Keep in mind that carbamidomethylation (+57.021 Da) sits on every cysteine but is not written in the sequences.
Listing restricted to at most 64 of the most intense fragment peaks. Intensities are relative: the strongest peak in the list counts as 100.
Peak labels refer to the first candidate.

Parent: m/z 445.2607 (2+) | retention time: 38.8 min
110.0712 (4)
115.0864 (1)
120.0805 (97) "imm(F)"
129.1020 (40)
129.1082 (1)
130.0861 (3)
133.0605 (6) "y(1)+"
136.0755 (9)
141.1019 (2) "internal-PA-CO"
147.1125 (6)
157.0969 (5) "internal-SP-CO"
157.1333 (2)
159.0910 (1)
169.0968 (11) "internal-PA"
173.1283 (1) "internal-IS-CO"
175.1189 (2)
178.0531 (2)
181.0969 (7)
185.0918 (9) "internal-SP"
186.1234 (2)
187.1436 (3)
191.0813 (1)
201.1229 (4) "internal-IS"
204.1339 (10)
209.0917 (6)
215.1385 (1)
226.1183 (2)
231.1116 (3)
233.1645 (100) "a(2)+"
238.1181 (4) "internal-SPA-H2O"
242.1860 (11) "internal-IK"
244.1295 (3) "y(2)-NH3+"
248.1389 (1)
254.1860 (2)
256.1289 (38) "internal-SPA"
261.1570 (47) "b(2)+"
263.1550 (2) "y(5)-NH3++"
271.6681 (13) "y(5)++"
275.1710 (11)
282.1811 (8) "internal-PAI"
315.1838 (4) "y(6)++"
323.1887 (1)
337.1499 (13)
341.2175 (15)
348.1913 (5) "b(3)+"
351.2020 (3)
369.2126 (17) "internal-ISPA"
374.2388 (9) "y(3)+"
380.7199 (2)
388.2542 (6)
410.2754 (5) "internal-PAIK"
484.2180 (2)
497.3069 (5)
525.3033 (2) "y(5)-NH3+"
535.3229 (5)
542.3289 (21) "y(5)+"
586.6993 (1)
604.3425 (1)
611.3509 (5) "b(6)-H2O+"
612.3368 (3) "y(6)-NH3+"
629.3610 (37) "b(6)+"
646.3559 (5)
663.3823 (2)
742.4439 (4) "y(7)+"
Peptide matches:
1. FISPAIKN, 0.99
Theoretical neutral mass: 888.5069 Da | Precursor error: -0.1 ppm | Matched intensity: 72% | Bond coverage: 6 of 7 | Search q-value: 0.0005 | Measured neutral mass: 888.507 Da | Order not fixed by the main ion series: P4-A5

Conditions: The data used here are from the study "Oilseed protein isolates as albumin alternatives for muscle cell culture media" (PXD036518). Recorded for this sample: organism: Brassica napus; material: rapeseed protein isolate; extract: alkaline extraction, acid precipitation, soluble at pH 7.2, ultrafiltration 3 kDa. Protease for the digest: trypsin. Acquired on Orbitrap Exploris 480 with HCD.